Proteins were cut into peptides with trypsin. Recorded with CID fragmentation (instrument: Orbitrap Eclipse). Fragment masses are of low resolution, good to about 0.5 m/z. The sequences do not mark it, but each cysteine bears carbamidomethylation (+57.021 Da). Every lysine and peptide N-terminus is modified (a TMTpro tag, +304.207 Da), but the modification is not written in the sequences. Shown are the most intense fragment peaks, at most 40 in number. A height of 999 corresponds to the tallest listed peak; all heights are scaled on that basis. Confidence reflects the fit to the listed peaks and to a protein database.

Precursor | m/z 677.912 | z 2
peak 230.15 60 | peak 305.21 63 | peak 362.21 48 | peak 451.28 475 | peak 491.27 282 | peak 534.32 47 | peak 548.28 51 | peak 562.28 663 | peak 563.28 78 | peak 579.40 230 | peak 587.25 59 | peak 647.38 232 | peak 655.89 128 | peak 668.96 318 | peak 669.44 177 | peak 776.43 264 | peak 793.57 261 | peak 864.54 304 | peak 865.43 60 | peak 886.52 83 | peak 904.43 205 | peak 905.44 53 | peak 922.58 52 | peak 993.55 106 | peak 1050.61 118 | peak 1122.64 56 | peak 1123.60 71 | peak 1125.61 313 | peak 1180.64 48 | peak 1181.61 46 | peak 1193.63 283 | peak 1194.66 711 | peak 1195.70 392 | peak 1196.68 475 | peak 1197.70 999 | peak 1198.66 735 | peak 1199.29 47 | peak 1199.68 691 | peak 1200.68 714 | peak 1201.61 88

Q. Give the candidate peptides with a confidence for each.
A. GEAITQK (secure)

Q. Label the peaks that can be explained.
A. b3 at 562.28; y1 at 451.28; precursor-18^2+ at 668.96; y5 at 864.54; b2 at 491.27; b5 at 776.43; y4 at 793.57; a4 at 647.38; y2 at 579.40; b6 at 904.43; y6 at 993.55; b6-18 at 886.52; b3 iso1 at 563.28; y5 iso1 at 865.43; b6 iso1 at 905.44; b1 at 362.21; a3 at 534.32

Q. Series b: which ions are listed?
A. b1, b2, b3, b5 and b6.

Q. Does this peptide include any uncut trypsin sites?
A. Count: 0.

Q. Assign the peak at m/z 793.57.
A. m/z 793.57 corresponds to y4, i.e. the last 4 residues (ITQK), charge 1+.

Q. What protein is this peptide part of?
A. Small ribosomal subunit protein bS16 (rpsP, A0A291QH74), residues 118 to 124.